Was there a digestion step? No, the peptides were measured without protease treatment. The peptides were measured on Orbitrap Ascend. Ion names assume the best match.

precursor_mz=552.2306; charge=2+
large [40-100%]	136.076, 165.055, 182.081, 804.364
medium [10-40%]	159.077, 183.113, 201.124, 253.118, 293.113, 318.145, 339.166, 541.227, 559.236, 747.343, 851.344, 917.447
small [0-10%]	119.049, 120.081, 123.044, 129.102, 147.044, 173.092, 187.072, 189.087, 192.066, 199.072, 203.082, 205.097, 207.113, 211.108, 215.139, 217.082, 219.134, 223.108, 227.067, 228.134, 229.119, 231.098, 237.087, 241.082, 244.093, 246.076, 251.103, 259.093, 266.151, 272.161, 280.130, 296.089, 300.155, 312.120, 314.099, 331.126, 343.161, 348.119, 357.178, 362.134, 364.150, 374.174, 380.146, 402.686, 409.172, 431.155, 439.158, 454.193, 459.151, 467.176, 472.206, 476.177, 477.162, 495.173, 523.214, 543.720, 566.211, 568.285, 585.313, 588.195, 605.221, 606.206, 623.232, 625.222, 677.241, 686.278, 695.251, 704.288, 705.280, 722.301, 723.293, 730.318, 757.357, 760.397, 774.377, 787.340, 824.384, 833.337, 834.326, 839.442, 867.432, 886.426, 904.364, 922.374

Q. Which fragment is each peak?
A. 136.076 immonium Y | 182.081 y1 | 201.124 a2 | 211.108 b2-H2O | 229.119 b2 | 253.118 y2 | 331.126 internal QDS | 339.166 b3-H2O | 343.161 internal VQD | 357.178 b3 | 362.134 internal SYE-H2O | 364.150 y3-H2O | 380.146 internal SYE | 454.193 b4-H2O | 472.206 b4 | 495.173 internal DSYE | 541.227 b5-H2O | 543.720 prec-NH3 2+ | 559.236 b5 | 704.288 b6-H2O | 705.280 b6-NH3 | 722.301 b6 | 833.337 b7-H2O | 851.344 b7 | 904.364 b8-H2O | 922.374 b8

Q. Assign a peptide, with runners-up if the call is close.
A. EVQDSYEAY (99%)